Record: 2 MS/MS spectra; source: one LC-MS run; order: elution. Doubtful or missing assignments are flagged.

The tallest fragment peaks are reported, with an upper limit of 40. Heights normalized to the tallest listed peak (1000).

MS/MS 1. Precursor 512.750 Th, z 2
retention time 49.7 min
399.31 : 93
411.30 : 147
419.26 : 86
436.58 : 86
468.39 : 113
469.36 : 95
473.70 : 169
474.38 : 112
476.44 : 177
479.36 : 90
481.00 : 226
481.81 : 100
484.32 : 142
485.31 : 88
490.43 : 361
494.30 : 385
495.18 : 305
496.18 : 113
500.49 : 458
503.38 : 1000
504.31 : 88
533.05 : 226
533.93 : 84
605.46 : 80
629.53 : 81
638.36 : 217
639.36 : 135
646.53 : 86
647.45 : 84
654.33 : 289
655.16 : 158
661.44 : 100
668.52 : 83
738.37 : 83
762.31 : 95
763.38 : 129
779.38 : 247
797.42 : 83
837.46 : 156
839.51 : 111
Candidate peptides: no confident match
Neutral mass: 1023.485 Da

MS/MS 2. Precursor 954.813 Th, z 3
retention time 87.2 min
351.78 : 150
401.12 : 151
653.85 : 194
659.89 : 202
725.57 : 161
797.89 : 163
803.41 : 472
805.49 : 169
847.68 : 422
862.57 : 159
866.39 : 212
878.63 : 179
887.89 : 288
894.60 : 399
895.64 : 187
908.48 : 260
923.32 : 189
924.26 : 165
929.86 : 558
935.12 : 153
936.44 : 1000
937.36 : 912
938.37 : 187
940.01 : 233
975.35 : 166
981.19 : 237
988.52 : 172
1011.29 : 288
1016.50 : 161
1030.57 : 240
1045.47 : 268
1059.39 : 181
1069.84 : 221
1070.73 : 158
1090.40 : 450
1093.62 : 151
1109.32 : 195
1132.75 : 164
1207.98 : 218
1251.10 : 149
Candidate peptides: unknown
Neutral mass: 2861.417 Da

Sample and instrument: Proteolysis was carried out with trypsin. Instrument: LTQ Orbitrap Velos; fragmentation: CID. The fragment scans are low resolution (about ±0.5 m/z).